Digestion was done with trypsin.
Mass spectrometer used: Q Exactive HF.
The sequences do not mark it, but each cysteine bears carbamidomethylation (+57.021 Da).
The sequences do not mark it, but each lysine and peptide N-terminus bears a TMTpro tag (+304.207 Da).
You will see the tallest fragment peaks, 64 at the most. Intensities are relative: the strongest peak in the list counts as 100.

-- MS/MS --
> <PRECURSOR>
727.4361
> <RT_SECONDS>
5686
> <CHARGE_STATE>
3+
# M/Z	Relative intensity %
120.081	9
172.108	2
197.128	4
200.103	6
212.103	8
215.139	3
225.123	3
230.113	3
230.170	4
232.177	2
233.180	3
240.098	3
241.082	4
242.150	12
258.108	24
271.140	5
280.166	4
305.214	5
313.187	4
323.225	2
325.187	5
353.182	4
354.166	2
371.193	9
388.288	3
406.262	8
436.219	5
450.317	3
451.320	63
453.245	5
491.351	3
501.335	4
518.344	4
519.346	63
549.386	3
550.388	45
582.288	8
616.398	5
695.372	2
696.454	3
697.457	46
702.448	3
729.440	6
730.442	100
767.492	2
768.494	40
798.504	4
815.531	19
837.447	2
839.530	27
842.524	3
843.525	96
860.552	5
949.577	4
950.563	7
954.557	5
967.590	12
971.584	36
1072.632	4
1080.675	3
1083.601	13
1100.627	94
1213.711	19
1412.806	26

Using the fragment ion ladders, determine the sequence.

Precursor record: m/z 727.4361 | charge 3+ | neutral mass 2179.286 Da.

y series, C-terminal end first, starting from the mass of water plus a proton (19.018):
y1 451.320: +432.302 = K(+304.21)
y2 550.388: +99.068 = V
y3 697.457: +147.069 = F
y4 768.494: +71.037 = A
y5 839.530: +71.036 = A
y6 967.590: +128.060 = Q
y7 1080.675: +113.085 = L/I
Last y -> MH+ (whole peptide): 1099.62 = a stretch of undetermined residues

b fragments, read from the N-terminus, starting with one proton (1.007):
b1 406.262: +405.255 = T with the terminal +304.21
b2 519.346: +113.084 = L/I
b3 616.398: +97.052 = P
b4 730.442: +114.044 = N
b5 843.525: +113.083 = L/I
b6 971.584: +128.059 = Q
b7 1100.627: +129.043 = E
b8 1213.711: +113.084 = L/I
b10 1412.806: +199.095 = a gap that may be A + Q (this step gives no order)

The peptide in the match is TLPNIQEIQAAFVK, at 2179.286 Da by calculation. Note that the steps do not separate L from I.

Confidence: very high
What each peak is: {"120.08": "immonium F", "172.11": "int. QA-CO", "200.10": "int. QA", "212.10": "int. PN", "230.11": "int. QE-CO", "240.10": "int. QE-H2O", "242.15": "int. IQ", "258.11": "int. QE", "271.14": "int. QAA", "305.21": "whole tag", "313.19": "int. IQA", "325.19": "int. LPN", "353.18": "int. IQE-H2O", "371.19": "int. IQE", "406.26": "b1", "451.32": "y1", "453.25": "int. PNIQ", "491.35": "a2", "501.34": "b2-H2O", "519.35": "b2", "550.39": "y2", "582.29": "int. PNIQE", "616.40": "b3", "695.37": "int. PNIQEI", "697.46": "y3", "702.45": "a4", "730.44": "b4", "768.49": "y4", "815.53": "a5", "839.53": "y5", "843.53": "b5", "950.56": "y6-NH3", "954.56": "b6-NH3", "967.59": "y6", "971.58": "b6", "1072.63": "a7", "1080.68": "y7", "1083.60": "b7-NH3", "1100.63": "b7", "1213.71": "b8", "1412.81": "b10"}